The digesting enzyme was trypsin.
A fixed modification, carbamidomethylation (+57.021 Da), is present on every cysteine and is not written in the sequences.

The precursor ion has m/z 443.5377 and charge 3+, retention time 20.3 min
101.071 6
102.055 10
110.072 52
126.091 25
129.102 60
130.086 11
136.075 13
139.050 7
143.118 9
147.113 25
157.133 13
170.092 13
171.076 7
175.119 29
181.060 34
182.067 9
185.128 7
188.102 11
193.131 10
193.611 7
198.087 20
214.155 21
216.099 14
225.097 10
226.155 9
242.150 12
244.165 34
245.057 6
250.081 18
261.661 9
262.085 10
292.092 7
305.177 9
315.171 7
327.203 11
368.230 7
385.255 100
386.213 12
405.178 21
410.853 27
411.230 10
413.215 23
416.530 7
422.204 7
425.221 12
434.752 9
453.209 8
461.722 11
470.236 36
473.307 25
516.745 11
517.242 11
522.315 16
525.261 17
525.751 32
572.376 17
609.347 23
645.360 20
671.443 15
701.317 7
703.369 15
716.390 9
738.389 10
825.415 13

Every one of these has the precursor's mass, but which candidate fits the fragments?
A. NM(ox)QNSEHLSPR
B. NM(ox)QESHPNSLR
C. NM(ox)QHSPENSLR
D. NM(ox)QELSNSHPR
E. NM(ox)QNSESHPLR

(E)
b and y ions with a match: 8 for A, 3 for B, 3 for C, 3 for D and 12 for E.

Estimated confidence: 0.99
Annotation: [(101.071, "immonium Q"), (102.055, "immonium E"), (110.072, "immonium H"), (175.119, "y(1)"), (193.131, "y(3)++"), (198.087, "b(2)-CH4SO"), (245.057, "b(2)-NH3"), (261.661, "y(4)++"), (262.085, "b(2)"), (305.177, "y(5)++"), (368.230, "y(3)-NH3"), (385.255, "y(3)"), (413.215, "y(7)++"), (422.204, "precursor-CH4SO+++"), (461.722, "y(8)-NH3++"), (470.236, "y(8)++"), (522.315, "y(4)"), (525.261, "y(9)-H2O++"), (525.751, "y(9)-NH3++"), (609.347, "y(5)"), (738.389, "y(6)"), (825.415, "y(7)")]